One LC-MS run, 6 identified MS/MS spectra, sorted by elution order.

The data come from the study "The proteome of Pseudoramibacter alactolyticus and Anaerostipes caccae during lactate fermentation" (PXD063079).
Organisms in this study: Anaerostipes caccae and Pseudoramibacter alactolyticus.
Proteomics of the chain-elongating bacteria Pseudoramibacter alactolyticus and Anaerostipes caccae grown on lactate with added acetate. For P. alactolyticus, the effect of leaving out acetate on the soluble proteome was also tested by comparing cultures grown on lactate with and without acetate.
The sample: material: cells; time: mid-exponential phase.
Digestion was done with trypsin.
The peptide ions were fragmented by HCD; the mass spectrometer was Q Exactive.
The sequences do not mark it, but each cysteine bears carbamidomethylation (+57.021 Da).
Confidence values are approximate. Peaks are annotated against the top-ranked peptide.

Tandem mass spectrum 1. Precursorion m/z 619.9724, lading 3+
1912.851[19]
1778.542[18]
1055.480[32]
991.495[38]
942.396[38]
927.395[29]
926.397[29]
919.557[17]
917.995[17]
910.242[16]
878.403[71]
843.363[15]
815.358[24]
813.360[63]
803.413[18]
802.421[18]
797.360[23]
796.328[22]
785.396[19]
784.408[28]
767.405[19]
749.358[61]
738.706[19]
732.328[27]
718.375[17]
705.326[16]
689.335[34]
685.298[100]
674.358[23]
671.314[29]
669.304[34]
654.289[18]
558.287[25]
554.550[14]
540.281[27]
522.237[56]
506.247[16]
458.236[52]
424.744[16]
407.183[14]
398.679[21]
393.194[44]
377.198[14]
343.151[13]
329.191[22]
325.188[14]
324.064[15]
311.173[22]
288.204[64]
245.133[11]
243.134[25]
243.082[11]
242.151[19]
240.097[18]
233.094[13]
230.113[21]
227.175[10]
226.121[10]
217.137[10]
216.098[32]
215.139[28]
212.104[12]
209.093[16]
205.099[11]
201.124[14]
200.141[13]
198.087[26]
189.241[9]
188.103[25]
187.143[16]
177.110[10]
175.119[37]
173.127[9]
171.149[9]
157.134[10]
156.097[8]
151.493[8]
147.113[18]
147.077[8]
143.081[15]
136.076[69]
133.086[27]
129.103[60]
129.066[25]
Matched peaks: 136.076 = imm. Y, 175.119 = y1, 188.103 = a2, 198.087 = b2-H2O, 216.098 = b2, 311.173 = b3-H2O, 343.151 = y5 2+, 393.194 = y3, 407.183 = y6 2+, 458.236 = y4-CH4SO, 522.237 = y4, 540.281 = b5-H2O, 558.287 = b5, 671.314 = b6-H2O, 685.298 = y5, 689.335 = b6, 749.358 = y6-CH4SO, 784.408 = b7-H2O, 785.396 = b7-NH3, 796.328 = y6-NH3, 802.421 = b7, 813.360 = y6, 878.403 = y7-CH4SO, 942.396 = y7, 1055.480 = y8
Best hit: NTIQTMILEQYEAM[Oxidation]R as its M+1 isotope (99%)
Calculated monoisotopic mass: 1855.8808 Da
Share of listed intensity explained: 46%
Bonds covered: 10 of 14
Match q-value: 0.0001

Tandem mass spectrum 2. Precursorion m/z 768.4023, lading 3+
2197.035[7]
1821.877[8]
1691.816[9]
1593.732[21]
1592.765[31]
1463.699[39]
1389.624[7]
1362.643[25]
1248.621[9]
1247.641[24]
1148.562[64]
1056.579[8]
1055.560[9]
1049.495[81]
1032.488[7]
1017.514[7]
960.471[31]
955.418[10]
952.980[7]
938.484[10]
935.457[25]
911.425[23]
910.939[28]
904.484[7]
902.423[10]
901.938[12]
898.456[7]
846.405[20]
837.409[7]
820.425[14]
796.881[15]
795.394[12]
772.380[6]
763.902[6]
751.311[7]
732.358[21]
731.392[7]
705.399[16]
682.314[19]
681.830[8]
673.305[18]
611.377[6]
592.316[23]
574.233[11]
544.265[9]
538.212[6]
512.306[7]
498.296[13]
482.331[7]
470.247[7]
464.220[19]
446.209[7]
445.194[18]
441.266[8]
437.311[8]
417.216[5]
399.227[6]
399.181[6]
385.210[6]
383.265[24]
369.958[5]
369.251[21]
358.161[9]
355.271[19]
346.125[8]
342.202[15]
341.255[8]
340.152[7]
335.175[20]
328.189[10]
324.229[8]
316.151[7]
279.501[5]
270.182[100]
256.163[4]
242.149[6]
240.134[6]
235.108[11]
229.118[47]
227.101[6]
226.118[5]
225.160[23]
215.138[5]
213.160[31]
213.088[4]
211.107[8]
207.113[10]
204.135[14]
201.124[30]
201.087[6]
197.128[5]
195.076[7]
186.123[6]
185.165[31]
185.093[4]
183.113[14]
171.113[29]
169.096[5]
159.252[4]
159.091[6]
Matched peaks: 171.113 = b2, 185.165 = internal-VL-CO, 186.123 = y2-H2O, 201.124 = internal-VE-CO, 204.135 = y2, 211.107 = internal-VE-H2O, 213.160 = internal-VL, 229.118 = internal-VE, 270.182 = b3, 316.151 = internal-TDV, 328.189 = internal-VEV, 335.175 = y3, 340.152 = internal-EVE-H2O, 342.202 = internal-LVE, 346.125 = internal-ETD, 355.271 = a4, 358.161 = internal-EVE, 369.251 = internal-GVLV, 383.265 = b4, 445.194 = internal-VETD, 446.209 = y4-H2O, 464.220 = y4, 482.331 = b5, 592.316 = y5, 611.377 = b6, 681.830 = y12 2+, 705.399 = y6, 732.358 = y13 2+, 796.881 = y14 2+, 820.425 = y7, 837.409 = y15-H2O 2+, 846.405 = y15 2+, 901.938 = y16-H2O 2+, 902.423 = y16-NH3 2+, 910.939 = y16 2+, 935.457 = y8, 960.471 = y17 2+, 1049.495 = y9, 1055.560 = b10, 1148.562 = y10, 1247.641 = y11, 1362.643 = y12, 1463.699 = y13, 1592.765 = y14, 1691.816 = y15
Best hit: IGVLVEVETDVVNDDIKEMGK as its M+1 isotope (99%)
Calculated monoisotopic mass: 2301.1774 Da
Share of listed intensity explained: 69%
Bonds covered: 18 of 20
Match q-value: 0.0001

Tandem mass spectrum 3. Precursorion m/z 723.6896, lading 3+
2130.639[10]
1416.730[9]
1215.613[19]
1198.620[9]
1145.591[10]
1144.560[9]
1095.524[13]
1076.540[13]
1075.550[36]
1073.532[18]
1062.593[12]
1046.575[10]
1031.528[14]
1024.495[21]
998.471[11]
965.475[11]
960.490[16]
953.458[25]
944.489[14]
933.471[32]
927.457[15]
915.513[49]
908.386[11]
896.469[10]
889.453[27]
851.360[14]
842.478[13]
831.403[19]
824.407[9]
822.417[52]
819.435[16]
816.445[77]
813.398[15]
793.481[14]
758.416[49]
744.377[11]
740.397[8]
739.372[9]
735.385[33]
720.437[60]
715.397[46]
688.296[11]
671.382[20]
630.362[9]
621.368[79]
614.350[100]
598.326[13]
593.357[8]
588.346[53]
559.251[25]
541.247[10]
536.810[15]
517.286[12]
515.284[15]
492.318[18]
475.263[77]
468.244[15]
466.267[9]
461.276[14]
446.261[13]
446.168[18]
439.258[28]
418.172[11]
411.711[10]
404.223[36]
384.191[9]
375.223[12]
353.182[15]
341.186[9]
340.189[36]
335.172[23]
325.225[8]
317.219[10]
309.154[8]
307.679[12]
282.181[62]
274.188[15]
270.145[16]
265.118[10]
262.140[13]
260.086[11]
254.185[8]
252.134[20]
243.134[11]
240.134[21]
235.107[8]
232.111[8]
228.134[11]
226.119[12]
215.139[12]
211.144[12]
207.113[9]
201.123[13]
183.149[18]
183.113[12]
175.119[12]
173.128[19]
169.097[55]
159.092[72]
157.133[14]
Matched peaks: 175.119 = y1, 404.223 = y4, 411.711 = y8 2+, 475.263 = y5, 588.346 = y6, 671.382 = y7-CH4SO, 735.385 = y7, 744.377 = b7, 758.416 = y8-CH4SO, 813.398 = b8-H2O, 822.417 = y8, 831.403 = b8, 889.453 = y9-CH4SO, 927.457 = b9-NH3, 944.489 = b9, 953.458 = y9, 960.490 = y10-CH4SO, 1024.495 = y10, 1031.528 = y11-CH4SO, 1073.532 = b10, 1095.524 = y11, 1144.560 = b11, 1215.613 = b12
Best hit: MKDLNAASIEAAMSM[Oxidation]IAGTAR as its M+1 isotope (99%)
Calculated monoisotopic mass: 2167.0435 Da
Share of listed intensity explained: 27%
Bonds covered: 12 of 20
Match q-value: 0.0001

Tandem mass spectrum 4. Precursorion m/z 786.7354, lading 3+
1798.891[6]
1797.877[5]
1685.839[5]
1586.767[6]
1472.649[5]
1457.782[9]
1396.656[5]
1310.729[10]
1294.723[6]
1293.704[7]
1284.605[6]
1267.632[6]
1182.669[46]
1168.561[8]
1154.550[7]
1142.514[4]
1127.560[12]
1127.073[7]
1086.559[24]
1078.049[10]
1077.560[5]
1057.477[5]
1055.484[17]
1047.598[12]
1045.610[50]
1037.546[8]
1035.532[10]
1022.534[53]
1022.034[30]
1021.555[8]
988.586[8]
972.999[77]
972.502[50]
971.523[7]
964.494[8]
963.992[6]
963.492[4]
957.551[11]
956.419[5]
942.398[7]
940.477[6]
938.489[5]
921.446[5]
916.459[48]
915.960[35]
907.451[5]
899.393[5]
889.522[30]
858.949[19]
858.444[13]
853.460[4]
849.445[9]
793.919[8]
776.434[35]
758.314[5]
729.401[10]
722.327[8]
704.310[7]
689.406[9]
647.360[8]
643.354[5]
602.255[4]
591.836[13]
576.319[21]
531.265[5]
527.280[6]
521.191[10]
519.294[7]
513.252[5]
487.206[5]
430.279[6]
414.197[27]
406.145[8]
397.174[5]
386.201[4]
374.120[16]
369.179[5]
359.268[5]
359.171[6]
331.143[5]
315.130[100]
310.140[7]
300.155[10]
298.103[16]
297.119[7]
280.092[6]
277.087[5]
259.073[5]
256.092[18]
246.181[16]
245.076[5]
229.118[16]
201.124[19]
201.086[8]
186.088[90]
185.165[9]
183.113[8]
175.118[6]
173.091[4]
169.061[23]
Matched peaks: 169.061 = b2-NH3, 173.091 = internal-AE-CO, 183.113 = internal-IS-H2O, 186.088 = b2, 201.086 = internal-AE, 201.124 = internal-IS, 229.118 = internal-EV, 245.076 = internal-DE, 246.181 = y2, 297.119 = b3-H2O, 298.103 = b3-NH3, 300.155 = internal-AEV, 315.130 = b3, 331.143 = internal-LGC, 359.268 = y3, 374.120 = internal-DEE, 386.201 = a4, 397.174 = b4-NH3, 414.197 = b4, 487.206 = internal-IDEE, 519.294 = y4, 521.191 = internal-DEEF, 527.280 = b5, 576.319 = y5, 591.836 = y11 2+, 647.360 = y12-NH3 2+, 689.406 = y6, 729.401 = y13 2+, 776.434 = y7, 793.919 = y14 2+, 849.445 = y15-H2O 2+, 858.444 = y15 2+, 858.949 = y15 2+ isotope, 889.522 = y8, 907.451 = y16-NH3 2+, 915.960 = y16 2+, 916.459 = y16 2+ isotope, 963.492 = y17-H2O 2+, 963.992 = y17-NH3 2+, 964.494 = y17-NH3 2+ isotope, 972.502 = y17 2+, 972.999 = y17 2+ isotope, 988.586 = y9, 1022.034 = y18 2+, 1022.534 = y18 2+ isotope, 1045.610 = y10, 1077.560 = y19-H2O 2+, 1078.049 = y19-NH3 2+, 1086.559 = y19 2+, 1182.669 = y11, 1293.704 = y12-NH3, 1310.729 = y12, 1457.782 = y13
Best hit: NAEVIDEEFQHGVISLGCLVK as its M+1 isotope (99%)
Calculated monoisotopic mass: 2356.1733 Da
Share of listed intensity explained: 77%
Bonds covered: 18 of 20
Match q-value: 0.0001

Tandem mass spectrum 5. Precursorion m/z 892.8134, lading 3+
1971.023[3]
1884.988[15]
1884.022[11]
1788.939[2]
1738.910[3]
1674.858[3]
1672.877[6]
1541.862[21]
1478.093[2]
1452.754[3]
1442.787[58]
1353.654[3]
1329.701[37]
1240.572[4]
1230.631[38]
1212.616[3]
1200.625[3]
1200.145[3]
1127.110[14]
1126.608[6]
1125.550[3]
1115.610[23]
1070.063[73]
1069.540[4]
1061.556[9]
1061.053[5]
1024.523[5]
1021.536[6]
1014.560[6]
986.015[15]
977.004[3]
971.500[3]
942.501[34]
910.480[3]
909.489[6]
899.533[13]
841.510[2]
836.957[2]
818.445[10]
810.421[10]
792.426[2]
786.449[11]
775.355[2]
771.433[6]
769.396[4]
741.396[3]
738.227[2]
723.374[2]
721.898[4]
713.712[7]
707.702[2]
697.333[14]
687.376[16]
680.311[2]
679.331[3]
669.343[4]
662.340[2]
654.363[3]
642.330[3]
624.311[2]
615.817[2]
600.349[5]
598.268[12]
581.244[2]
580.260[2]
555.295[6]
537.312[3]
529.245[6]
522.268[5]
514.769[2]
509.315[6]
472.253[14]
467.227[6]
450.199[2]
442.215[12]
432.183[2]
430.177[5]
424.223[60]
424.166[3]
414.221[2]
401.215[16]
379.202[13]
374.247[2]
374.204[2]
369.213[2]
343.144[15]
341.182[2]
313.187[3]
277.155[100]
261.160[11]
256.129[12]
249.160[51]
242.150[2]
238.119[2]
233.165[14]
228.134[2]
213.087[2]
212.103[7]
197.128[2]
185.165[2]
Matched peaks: 212.103 = internal-PN, 233.165 = internal-LF-CO, 238.119 = internal-PAS-H2O, 249.160 = a2, 256.129 = internal-PAS, 261.160 = internal-LF, 277.155 = b2, 343.144 = internal-PNM, 369.213 = internal-LPAS, 374.247 = internal-LFL, 401.215 = y3, 424.223 = b3, 430.177 = internal-SPNM, 442.215 = internal-PNMV, 467.227 = internal-PASPN, 472.253 = y4, 509.315 = a4, 537.312 = b4, 555.295 = internal-PNMVL, 598.268 = internal-PASPNM, 600.349 = y5, 615.817 = y11 2+, 654.363 = internal-PNMVLV, 687.376 = y6, 721.898 = y13 2+, 771.433 = y14 2+, 786.449 = y7, 792.426 = b7, 836.957 = y15 2+, 899.533 = y8, 942.501 = y17 2+, 977.004 = y18-H2O 2+, 986.015 = y18 2+, 1014.560 = y9, 1021.536 = y19 2+, 1061.053 = y20-H2O 2+, 1061.556 = y20-NH3 2+, 1070.063 = y20 2+, 1115.610 = y10, 1126.608 = y21 2+, 1127.110 = y21 2+ isotope, 1200.145 = y22 2+, 1212.616 = y11-H2O, 1230.631 = y11, 1329.701 = y12, 1442.787 = y13, 1541.862 = y14, 1971.023 = y18
Best hit: YLFLPASPNMVLVDTDIVSKAPER as its M+1 isotope (99%)
Calculated monoisotopic mass: 2674.4040 Da
Share of listed intensity explained: 79%
Bonds covered: 19 of 23
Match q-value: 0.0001

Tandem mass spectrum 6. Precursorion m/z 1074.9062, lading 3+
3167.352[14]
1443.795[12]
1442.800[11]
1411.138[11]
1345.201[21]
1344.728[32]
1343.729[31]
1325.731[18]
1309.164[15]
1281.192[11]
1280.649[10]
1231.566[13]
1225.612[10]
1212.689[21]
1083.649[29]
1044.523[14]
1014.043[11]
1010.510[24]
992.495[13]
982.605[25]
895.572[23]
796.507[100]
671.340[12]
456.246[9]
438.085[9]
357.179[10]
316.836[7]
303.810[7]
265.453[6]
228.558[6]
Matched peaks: 357.179 = internal-LQD, 456.246 = internal-VLQD, 796.507 = y7, 895.572 = y8, 982.605 = y9, 992.495 = b8-H2O, 1010.510 = b8, 1083.649 = y10, 1212.689 = y11, 1225.612 = b11, 1325.731 = y12-H2O, 1343.729 = y12, 1344.728 = y12 isotope, 1442.800 = y13, 1443.795 = y13 isotope
Best hit: IVYTCPLYGGTVLQDVVMETSVPQIAVLR as its M+1 isotope (90%)
Calculated monoisotopic mass: 3220.6876 Da
Share of listed intensity explained: 69%
Bonds covered: 9 of 28
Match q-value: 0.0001